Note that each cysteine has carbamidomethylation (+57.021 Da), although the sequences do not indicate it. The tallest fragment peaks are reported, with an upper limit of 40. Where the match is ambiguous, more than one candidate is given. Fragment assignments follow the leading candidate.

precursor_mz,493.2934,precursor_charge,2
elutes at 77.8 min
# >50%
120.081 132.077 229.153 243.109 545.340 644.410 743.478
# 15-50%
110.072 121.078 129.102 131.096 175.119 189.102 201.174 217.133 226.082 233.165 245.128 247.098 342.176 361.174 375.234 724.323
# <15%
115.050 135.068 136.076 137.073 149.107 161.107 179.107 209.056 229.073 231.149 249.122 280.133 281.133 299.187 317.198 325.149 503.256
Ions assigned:
175.119,y1
226.082,b2-NH3
243.109,b2
325.149,b3-NH3
342.176,b3
375.234,y3
545.340,y5
644.410,y6
743.478,y7
Candidate: NQVVGIVTR
ID confidence: very high
Next best: -
Calculated mass: 984.5716 Da
Cleavages seen: 5 of 8
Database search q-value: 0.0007

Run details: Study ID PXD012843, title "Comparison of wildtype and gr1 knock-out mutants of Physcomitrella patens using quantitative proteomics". Species sampled: Physcomitrium patens. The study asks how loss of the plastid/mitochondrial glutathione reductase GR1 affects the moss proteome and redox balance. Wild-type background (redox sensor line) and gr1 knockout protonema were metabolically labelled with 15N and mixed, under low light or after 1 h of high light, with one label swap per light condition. Experimental condition: material: protonema; treatment: high light; time: 1 h; mixed genotypes: wild type background (plastid roGFP2 sensor line) and gr1 knockout. Proteolytic enzyme: trypsin. Instrument = Q Exactive; fragmentation = HCD.